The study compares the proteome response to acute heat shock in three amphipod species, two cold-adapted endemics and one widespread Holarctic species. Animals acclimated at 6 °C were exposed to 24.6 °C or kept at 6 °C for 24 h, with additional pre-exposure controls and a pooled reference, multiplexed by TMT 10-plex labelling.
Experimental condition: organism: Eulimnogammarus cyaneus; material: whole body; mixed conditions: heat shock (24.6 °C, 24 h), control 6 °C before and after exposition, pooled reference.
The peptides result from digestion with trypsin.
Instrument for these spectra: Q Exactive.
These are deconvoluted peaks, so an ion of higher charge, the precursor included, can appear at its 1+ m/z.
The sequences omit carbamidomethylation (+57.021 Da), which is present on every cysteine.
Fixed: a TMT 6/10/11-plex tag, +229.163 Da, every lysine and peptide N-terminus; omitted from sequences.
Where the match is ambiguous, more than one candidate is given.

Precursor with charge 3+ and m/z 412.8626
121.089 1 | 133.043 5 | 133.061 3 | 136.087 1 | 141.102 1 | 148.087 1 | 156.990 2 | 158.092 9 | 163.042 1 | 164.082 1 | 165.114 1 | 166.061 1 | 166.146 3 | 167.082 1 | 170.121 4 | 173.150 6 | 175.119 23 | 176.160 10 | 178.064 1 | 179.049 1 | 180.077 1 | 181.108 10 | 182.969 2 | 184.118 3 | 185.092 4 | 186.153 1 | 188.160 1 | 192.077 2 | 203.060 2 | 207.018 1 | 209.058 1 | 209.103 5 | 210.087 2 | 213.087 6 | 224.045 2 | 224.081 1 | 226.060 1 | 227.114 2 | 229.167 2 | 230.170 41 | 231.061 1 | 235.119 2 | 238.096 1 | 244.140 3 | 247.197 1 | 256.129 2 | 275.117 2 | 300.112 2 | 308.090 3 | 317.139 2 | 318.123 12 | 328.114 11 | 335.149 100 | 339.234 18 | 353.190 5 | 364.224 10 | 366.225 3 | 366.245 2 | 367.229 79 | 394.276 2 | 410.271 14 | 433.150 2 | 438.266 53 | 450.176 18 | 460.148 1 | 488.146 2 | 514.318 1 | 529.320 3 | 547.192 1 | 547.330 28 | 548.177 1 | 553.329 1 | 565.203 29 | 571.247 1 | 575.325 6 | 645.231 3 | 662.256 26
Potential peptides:
- HAHPDDCR, 99%
Precursor mass error: -0.7 ppm; Measured neutral mass: 1235.566 Da; Order not shown by the fragments: none
Identified fragments: 133.043 is immonium C(cam); 158.092 is y1-NH3; 175.119 is y1; 181.108 is int AH-CO; 184.118 is b1++; 185.092 is int PD-CO; 209.103 is int AH; 213.087 is int PD; 230.170 is intact tag; 231.061 is int DD; 235.119 is int HP; 317.139 is y2-H2O; 318.123 is y2-NH3; 328.114 is int PDD; 335.149 is y2; 339.234 is a1; 367.229 is b1; 410.271 is a2; 433.150 is y3-NH3; 438.266 is b2; 450.176 is y3; 488.146 is int PDDC; 547.192 is y4-H2O; 547.330 is a3; 548.177 is y4-NH3; 565.203 is y4; 575.325 is b3; 645.231 is y5-NH3; 662.256 is y5